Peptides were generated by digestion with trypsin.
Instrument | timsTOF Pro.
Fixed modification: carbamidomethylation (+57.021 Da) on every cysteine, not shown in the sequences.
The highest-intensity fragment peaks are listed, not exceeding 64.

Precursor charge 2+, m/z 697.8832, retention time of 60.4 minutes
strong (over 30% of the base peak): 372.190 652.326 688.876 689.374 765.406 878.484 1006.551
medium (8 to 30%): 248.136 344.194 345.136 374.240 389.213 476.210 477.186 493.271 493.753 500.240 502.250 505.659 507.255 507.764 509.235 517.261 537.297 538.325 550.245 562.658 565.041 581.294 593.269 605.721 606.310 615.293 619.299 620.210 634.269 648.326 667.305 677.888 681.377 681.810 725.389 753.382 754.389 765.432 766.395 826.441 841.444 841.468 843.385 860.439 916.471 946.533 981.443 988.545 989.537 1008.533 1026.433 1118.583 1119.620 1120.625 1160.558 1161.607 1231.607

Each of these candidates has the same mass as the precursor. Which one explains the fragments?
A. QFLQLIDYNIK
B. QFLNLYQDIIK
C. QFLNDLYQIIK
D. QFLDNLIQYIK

Answer: A
A count of matched b and y ions gives 8 for A, 3 for B, 3 for C and 3 for D.

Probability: 99%
Explained peaks:
374.240 → y3
537.297 → y4
652.326 → y5
765.406 → y6
878.484 → y7
1006.551 → y8
1119.620 → y9
389.213 → b3
517.261 → b4
988.545 → y8-H2O
989.537 → y8-NH3
372.190 → b3-NH3
500.240 → b4-NH3
841.444 → b7-NH3
1231.607 → b10-NH3
248.136 → a2
688.876 → prec-H2O++
689.374 → prec-NH3++